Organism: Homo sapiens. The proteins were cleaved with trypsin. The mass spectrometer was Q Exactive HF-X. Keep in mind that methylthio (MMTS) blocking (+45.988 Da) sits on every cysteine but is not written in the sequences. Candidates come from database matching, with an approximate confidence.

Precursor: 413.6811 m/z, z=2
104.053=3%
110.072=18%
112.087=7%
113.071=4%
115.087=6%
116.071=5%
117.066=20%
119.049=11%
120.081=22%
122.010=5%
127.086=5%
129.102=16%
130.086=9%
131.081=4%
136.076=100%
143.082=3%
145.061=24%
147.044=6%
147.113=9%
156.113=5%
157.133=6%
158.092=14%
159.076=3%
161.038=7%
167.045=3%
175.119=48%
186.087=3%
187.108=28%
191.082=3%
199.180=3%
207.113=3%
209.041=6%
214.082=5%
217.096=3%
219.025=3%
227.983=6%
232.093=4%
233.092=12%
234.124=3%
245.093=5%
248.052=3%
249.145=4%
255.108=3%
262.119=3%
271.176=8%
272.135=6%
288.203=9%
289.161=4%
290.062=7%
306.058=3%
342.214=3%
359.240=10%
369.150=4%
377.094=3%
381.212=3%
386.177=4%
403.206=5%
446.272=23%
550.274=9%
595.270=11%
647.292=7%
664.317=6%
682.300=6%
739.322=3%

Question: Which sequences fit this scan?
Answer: SGSCSAIR, 0.99

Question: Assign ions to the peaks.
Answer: y1 +R 175.119 | y2 +I 288.203 | y3 +A 359.240 | y4 +S 446.272 | y5 +C 595.270 | y6 +S 682.300 | y7 +G 739.322 | b2 +SG 145.061 | b3 +S 232.093 | y1-NH3 158.092 | y2-NH3 271.176 | y3-NH3 342.214 | b3-H2O 214.082 | a2 117.066 | imm. R-NH3 112.087